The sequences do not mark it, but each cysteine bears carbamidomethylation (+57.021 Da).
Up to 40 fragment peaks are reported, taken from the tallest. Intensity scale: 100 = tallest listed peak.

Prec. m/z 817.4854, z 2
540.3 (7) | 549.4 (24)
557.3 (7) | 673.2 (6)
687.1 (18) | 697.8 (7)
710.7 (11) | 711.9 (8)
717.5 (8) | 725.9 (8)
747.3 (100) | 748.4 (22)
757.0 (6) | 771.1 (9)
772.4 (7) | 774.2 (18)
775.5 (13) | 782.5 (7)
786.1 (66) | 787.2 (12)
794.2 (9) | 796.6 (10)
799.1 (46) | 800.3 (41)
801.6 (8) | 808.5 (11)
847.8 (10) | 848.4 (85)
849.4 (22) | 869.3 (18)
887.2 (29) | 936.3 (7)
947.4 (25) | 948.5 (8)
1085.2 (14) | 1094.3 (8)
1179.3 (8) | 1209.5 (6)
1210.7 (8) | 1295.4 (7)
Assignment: VLVLDFVTPTPLGTR[Label:13C(6)]
Probability: 0.99
Modifications: a heavy SILAC label on R15
Monoisotopic mass: 1632.9546 Da
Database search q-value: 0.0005
From protein: Thioredoxin reductase 1, cytoplasmic (Txnrd1, Q9JMH6)
Location: 152-166
Residues whose order the peaks leave open: V1-L4, P9-T10, P11-L12, G13-R15
Fragment annotation: 540.3 = b5 | 549.4 = y5 | 687.1 = b6 | 747.3 = y7 | 748.4 = y7 M+1 | 786.1 = b7 | 787.2 = b7 M+1 | 808.5 = precursor-H2O++ | 848.4 = y8 | 849.4 = y8 M+1 | 869.3 = b8-H2O | 887.2 = b8 | 947.4 = y9 | 948.5 = y9 M+1 | 1085.2 = b10 | 1094.3 = y10 | 1209.5 = y11 | 1295.4 = b12

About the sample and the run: Sampled organism(s): Mus musculus. The sample: strain: TtT/GF; material: cultured cells; silac mix: vehicle (light) and TGFβ (heavy); fraction: fraction 9. The proteins had been digested by trypsin. Instrument = LTQ Orbitrap. Expect fragment mass errors of up to 0.5 m/z.